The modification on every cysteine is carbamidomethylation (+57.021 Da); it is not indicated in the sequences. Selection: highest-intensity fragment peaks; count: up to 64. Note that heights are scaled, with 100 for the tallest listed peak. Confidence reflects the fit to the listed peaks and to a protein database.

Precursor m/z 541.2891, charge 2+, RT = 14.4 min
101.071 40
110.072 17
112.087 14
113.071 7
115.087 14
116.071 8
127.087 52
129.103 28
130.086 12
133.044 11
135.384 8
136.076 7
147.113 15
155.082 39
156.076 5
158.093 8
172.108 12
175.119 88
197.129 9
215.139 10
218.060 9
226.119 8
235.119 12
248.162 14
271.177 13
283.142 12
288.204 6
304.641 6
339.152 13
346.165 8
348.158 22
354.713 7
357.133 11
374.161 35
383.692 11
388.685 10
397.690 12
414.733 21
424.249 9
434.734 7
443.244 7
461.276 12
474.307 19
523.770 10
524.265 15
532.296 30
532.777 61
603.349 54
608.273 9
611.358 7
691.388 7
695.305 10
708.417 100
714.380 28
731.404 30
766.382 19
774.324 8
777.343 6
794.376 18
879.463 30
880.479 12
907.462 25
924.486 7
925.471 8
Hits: {"CGRPHSVIR": "confident, 99%"}
Mods: only the fixed ones | Elemental formula: C44H76N18O12S | Mass error: +2.4 ppm | Matched intensity: 54% | Protein match: Small ribosomal subunit protein uS14 (rpsN, V5ISF7) | Protein positions: 27-35 | Organism: Bacillus amyloliquefaciens | Measured neutral mass: 1080.564 Da
Peak assignments:
101.071 40 ?
110.072 17 immonium H
112.087 14 immonium R-NH3
113.071 7 ?
115.087 14 ?
116.071 8 ?
127.087 52 ?
129.103 28 ?
130.086 12 ?
133.044 11 a1
135.384 8 ?
136.076 7 ?
147.113 15 ?
155.082 39 ?
156.076 5 ?
158.093 8 y1-NH3
172.108 12 ?
175.119 88 y1
197.129 9 ?
215.139 10 ?
218.060 9 b2
226.119 8 ?
235.119 12 internal PH
248.162 14 ?
271.177 13 y2-NH3
283.142 12 ?
288.204 6 y2
304.641 6 b5(2+)
339.152 13 b6-H2O(2+)
346.165 8 a3
348.158 22 b6(2+)
354.713 7 y6(2+)
357.133 11 b3-NH3
374.161 35 b3
383.692 11 ?
388.685 10 b7-H2O(2+)
397.690 12 b7(2+)
414.733 21 ?
424.249 9 y7-NH3(2+)
434.734 7 ?
443.244 7 ?
461.276 12 y8(2+)
474.307 19 y4
523.770 10 ?
524.265 15 ?
532.296 30 ?
532.777 61 prec-NH3(2+)
603.349 54 ?
608.273 9 b5
611.358 7 y5
691.388 7 y6-NH3
695.305 10 b6
708.417 100 y6
714.380 28 ?
731.404 30 ?
766.382 19 a7
774.324 8 ?
777.343 6 b7-NH3
794.376 18 b7
879.463 30 a8
880.479 12 ?
907.462 25 b8
924.486 7 ?
925.471 8 ?

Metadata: Species sampled: Bacillus amyloliquefaciens. The digest was prepared with trypsin. Measured on Q Exactive.